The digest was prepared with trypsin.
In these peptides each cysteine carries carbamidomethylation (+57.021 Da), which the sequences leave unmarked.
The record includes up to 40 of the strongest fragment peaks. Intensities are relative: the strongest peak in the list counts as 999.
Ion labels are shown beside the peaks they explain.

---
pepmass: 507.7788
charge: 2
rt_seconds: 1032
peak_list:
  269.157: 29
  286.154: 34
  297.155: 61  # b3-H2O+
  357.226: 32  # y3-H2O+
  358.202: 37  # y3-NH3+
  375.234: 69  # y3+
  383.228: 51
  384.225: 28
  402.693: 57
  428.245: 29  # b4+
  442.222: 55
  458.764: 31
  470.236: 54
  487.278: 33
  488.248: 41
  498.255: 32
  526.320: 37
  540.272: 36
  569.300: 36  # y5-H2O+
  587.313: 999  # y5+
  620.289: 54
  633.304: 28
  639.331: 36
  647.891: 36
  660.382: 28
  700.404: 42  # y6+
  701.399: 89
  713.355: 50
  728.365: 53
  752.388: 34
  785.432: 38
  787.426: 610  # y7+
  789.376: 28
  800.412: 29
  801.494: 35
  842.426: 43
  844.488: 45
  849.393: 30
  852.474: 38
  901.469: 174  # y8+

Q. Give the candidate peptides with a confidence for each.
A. INSLPDSIR - 0.99